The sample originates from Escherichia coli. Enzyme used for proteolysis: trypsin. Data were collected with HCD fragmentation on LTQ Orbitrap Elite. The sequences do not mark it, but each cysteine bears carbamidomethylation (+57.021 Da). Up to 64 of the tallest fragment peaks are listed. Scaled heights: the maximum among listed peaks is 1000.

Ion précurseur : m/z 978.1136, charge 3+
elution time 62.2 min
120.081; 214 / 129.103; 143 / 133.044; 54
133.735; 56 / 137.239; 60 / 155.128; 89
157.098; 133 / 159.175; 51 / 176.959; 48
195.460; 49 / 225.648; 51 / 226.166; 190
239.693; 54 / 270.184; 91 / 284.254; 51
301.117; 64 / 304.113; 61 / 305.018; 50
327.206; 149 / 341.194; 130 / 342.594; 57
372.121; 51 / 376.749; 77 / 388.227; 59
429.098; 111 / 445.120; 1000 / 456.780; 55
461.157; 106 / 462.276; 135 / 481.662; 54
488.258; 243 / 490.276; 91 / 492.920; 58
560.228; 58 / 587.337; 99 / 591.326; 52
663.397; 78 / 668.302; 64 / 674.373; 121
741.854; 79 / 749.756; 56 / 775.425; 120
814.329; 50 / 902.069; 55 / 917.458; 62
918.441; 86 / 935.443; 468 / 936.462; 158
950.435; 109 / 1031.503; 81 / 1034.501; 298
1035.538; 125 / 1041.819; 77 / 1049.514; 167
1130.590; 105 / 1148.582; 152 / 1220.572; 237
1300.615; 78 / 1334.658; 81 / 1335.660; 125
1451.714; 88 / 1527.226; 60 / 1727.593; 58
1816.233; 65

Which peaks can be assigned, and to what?
120.081 [Imm-F], 129.103 [a(2)], 133.044 [Imm-C(cam)], 155.128 [y(1)], 157.098 [b(2)], 226.166 [y(2)], 270.184 [b(3)], 301.117 [internal NGE], 327.206 [b(4)], 341.194 [y(3)], 461.157 [internal TEDD], 462.276 [a(5)], 488.258 [y(4)], 490.276 [b(5)], 587.337 [y(5)], 591.326 [b(6)], 674.373 [y(6)], 775.425 [y(7)], 935.443 [y(8)], 950.435 [b(9)], 1034.501 [y(9)], 1220.572 [y(11)]

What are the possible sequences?
GVLGYTEDDVVSTDFNGEVCTSVFDAK(+8.01), 0.99